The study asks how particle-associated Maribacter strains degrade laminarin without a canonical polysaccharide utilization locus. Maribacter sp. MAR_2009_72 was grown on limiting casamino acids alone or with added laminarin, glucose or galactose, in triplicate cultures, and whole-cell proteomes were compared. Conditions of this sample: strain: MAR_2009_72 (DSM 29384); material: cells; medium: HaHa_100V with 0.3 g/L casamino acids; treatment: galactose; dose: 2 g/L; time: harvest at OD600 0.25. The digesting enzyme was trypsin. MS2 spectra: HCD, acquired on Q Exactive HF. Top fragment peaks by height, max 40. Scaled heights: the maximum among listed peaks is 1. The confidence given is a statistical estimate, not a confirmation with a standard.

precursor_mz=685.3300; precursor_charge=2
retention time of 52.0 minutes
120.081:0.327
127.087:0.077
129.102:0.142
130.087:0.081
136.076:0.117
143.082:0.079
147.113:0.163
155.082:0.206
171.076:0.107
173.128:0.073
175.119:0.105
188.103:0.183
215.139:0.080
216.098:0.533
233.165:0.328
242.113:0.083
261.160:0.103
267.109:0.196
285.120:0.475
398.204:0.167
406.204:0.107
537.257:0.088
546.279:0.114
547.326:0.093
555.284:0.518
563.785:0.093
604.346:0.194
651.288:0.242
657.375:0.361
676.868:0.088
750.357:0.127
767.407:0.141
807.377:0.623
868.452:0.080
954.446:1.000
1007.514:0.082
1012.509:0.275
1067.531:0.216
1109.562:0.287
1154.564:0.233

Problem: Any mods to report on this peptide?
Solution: No modifications to list.

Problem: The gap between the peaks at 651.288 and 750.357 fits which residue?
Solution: The gap comes to 99.069. The residue that fits is valine (V), residue mass 99.068.

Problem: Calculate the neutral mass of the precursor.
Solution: Subtract 1.00728 from the m/z and multiply the result by 2: 1368.645 Da.

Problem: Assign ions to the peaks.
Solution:
m/z 175.12: y1 +R
m/z 406.20: y4 +GSS
m/z 651.29: y6 +NM
m/z 750.36: y7 +V
m/z 807.38: y8 +G
m/z 954.45: y9 +F
m/z 1067.53: y10 +I
m/z 1154.56: y11 +S
m/z 216.10: b2 +NT
m/z 285.12: b3-18
m/z 398.20: b4-18
m/z 188.10: a2
m/z 233.17: internal IF-28
m/z 261.16: internal IF
m/z 120.08: immonium F

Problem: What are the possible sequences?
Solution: {"NTSIFGVNMGSSR": "confident, 99%"}

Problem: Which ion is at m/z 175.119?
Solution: At m/z 175.119 the ion is y1, which denotes the last residue (R), charge 1+.

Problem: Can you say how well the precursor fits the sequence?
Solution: The calculated m/z comes out at 685.3301, for an error of -0.1 ppm.

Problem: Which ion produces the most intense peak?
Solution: The m/z 954.446 peak is y9, meaning the last 9 residues (FGVNMGSSR), charge 1+.

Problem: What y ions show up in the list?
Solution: y1, y4, y6, y7, y8, y9, y10 and y11.